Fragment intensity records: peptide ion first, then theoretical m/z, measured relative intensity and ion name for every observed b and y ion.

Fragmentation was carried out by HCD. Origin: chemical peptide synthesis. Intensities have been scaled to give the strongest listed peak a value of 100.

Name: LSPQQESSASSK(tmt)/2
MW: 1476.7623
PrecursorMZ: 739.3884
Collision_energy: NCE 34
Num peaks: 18
201.123 2 b2
376.276 10 y1
426.235 2 b4
463.308 16 y2
526.775 3 y8^2+
550.340 31 y3
554.293 2 b5
590.804 3 y9^2+
621.377 20 y4
639.330 100 y10^2+
682.846 6 y11^2+
683.336 9 b6
708.409 26 y5
795.441 41 y6
924.484 25 y7
1052.542 23 y8
1180.601 2 y9
1277.653 1 y10

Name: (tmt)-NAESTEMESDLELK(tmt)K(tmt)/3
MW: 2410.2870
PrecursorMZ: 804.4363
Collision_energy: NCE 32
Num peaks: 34
344.213 16 b1
367.270 4 y2^2+
376.276 40 y1
415.250 12 b2
423.812 22 y3^2+
488.334 12 y4^2+
544.293 18 b3
544.876 100 y5^2+
602.389 6 y6^2+
631.325 9 b4
645.905 24 y7^2+
710.427 6 y8^2+
732.373 9 b5
733.534 11 y2
775.947 25 y9^2+
840.468 10 y10^2+
846.618 10 y3
861.415 24 b6
890.992 8 y11^2+
934.508 21 y12^2+
975.660 13 y4
992.456 10 b7
999.029 11 y13^2+
1018.517 17 b14^2+
1034.548 18 y14^2+
1088.744 5 y5
1121.498 12 b8
1208.530 3 b9
1290.803 6 y7
1323.557 39 b10
1419.846 3 y8
1436.641 3 b11
1565.684 7 b12
1678.768 2 b13

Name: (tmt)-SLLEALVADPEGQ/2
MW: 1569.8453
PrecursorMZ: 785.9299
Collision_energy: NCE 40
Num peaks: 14
147.076 18 y1
204.098 20 y2
317.202 18 b1
333.140 5 y3
430.193 37 y4
430.286 31 b2
543.370 31 b3
545.220 3 y5
672.413 75 b4
743.450 100 b5
856.534 56 b6
955.603 14 b7
1026.640 4 b8
1141.667 9 b9

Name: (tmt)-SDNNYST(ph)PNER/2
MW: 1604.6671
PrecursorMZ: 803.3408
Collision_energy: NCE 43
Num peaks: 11
175.119 53 y1
304.162 11 y2
317.202 16 b1
392.155 2 y6^2+
418.204 3 y3
432.229 47 b2
515.257 100 y4
546.272 23 b3
660.315 57 b4
823.378 26 b5
910.410 8 b6

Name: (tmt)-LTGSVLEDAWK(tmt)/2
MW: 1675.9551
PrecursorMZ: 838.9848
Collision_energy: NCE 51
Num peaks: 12
343.254 100 b1
376.276 45 y1
444.302 39 b2
501.323 52 b3
562.355 11 y2
588.355 72 b4
633.392 8 y3
687.424 15 b5
748.419 1 y4
800.508 4 b6
929.551 2 b7
1044.578 4 b8

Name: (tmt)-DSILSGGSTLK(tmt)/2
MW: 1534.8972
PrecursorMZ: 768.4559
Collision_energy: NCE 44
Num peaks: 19
345.197 67 b1
376.276 48 y1
432.229 100 b2
489.360 14 y2
545.313 52 b3
590.407 7 y3
658.397 22 b4
677.440 4 y4
734.461 5 y5
745.429 9 b5
791.482 10 y6
802.451 5 b6
859.472 7 b7
878.514 11 y7
946.504 5 b8
991.599 6 y8
1047.552 3 b9
1160.636 1 b10
1191.715 3 y10

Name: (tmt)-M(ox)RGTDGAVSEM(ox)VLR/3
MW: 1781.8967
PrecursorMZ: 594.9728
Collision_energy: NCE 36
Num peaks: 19
175.119 100 y1
267.157 6 b2^2+
288.203 13 y2
387.271 16 y3
403.705 81 b5^2+
432.216 3 b6^2+
467.734 10 b7^2+
517.269 16 b8^2+
534.307 16 y4
546.771 3 y10^2+
560.785 6 b9^2+
625.306 29 b10^2+
625.806 19 y12^2+
663.349 10 y5
698.824 16 b11^2+
703.856 10 y13^2+
750.381 52 y6
849.450 6 y7
977.508 26 y9

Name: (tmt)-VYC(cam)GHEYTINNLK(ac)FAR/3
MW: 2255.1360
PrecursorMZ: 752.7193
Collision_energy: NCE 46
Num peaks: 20
175.119 37 y1
246.156 11 y2
329.239 70 b1
393.224 11 y3
423.710 35 b5^2+
488.231 23 b6^2+
492.302 49 b2
563.330 9 y4
569.763 2 b7^2+
652.333 61 b3
676.414 6 y5
709.354 100 b4
790.457 6 y6
846.413 5 b5
847.414 2 b12^2+
904.500 13 y7
975.456 3 b6
1017.584 5 y8
1118.632 4 y9
1281.695 3 y10